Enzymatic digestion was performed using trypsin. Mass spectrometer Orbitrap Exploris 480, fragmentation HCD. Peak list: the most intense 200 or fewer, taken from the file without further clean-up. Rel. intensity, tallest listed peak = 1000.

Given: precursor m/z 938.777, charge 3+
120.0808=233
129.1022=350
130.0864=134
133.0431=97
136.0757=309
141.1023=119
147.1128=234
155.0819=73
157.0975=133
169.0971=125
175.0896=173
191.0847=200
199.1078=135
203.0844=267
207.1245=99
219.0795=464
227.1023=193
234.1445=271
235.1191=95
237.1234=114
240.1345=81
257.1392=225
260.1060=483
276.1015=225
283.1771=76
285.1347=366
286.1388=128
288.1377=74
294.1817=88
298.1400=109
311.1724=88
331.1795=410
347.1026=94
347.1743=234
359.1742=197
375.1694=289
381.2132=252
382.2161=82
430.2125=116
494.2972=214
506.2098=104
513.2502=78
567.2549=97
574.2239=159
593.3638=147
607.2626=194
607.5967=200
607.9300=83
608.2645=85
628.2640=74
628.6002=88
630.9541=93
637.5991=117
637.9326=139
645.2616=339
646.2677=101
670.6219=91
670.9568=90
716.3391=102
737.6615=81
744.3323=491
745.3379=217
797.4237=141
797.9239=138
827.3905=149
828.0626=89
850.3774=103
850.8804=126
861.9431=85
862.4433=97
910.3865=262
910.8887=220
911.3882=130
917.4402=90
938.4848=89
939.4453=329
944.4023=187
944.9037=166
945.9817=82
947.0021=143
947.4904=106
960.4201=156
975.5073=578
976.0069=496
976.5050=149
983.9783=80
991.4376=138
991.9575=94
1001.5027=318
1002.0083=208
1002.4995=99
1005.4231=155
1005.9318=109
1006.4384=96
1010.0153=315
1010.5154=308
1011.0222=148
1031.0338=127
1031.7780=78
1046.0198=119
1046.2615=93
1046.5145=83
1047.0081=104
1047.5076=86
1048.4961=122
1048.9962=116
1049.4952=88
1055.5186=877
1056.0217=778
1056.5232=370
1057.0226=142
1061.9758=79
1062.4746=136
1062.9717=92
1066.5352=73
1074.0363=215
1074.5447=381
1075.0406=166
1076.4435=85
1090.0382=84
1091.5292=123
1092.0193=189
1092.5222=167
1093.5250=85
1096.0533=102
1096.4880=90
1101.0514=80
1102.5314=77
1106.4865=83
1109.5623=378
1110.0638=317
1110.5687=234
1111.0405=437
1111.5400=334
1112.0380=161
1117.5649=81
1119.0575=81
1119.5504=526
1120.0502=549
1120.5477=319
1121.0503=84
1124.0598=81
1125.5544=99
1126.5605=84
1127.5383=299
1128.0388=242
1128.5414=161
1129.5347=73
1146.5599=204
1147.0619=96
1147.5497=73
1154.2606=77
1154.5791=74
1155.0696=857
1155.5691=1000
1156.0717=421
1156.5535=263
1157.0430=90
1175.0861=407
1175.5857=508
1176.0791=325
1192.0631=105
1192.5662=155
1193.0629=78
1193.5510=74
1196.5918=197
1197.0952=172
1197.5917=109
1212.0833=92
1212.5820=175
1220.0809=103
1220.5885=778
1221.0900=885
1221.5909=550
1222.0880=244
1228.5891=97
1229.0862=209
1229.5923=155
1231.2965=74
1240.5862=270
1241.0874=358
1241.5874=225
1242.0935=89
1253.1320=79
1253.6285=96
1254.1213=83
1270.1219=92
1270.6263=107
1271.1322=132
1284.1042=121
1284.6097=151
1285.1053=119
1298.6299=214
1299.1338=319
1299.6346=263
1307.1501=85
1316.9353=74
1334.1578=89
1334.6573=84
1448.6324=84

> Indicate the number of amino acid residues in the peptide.
25 residues long.

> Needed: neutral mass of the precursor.
Taking the proton mass 1.00728 off the m/z and then multiplying by 3 gives 2813.309 Da.

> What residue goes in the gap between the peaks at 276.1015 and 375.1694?
Peak-to-peak difference 99.0679; matches valine (V), residue mass 99.0684.

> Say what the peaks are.
y1 +K at 147.1128, y2 +F at 294.1817, y13^2 at 797.4237, y14^2 +E at 861.9431, y16^2 +GL at 947.0021, y17^2 +G at 975.5073, y18^2 +C(+57.02) at 1055.5186, y19^2 +Q at 1119.5504, y20^2 +A at 1155.0696, y21^2 +M at 1220.5885, y22^2 +V at 1270.1219, y23^2 +G at 1298.6299, y24^2 +A at 1334.1578, b2 +M(+15.99)A at 219.0795, b3 +G at 276.1015, b4 +V at 375.1694, b5 +M at 506.2098, y1-18 at 129.1022, y1-17 at 130.0864, y19-17^2 at 1111.0405, y20-17^2 at 1146.5599, y21-17^2 at 1212.0833, b2-64 at 155.0819, b4-64 at 311.1724, b6-64 at 513.2502, a2 at 191.0847, a4 at 347.1743, internal-GVM at 288.1377, internal-MLN at 359.1742, internal-VMAQ at 430.2125, imm F at 120.0808, imm C(cam) at 133.0431, y13^2 13C at 797.9239, y14^2 13C at 862.4433, y17^2 13C at 976.0069, y17^2 13C2 at 976.5050, y18^2 13C at 1056.0217, y18^2 13C2 at 1056.5232, y18^2 13C3 at 1057.0226, y19-17^2 13C at 1111.5400, y19-17^2 13C2 at 1112.0380, y19^2 13C at 1120.0502, y19^2 13C2 at 1120.5477, y19^2 13C3 at 1121.0503, y20-17^2 13C at 1147.0619, y20^2 13C at 1155.5691, y20^2 13C2 at 1156.0717, y21-17^2 13C at 1212.5820, y21^2 13C at 1221.0900, y21^2 13C2 at 1221.5909, y21^2 13C3 at 1222.0880, y22^2 13C at 1270.6263, y22^2 13C2 at 1271.1322, y23^2 13C at 1299.1338, y23^2 13C2 at 1299.6346, y24^2 13C at 1334.6573

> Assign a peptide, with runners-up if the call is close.
M(+15.99)AGVMAQC(+57.02)GGLEC(+57.02)MLNRLAGIRDFK
Chance of being right: 0.90

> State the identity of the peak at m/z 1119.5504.
m/z: 1119.5504 | Ion: y19^2 | Description: the last 19 residues (QCGGLECMLNRLAGIRDFK), charge 2+

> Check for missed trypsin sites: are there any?
2, namely after R17 and R22.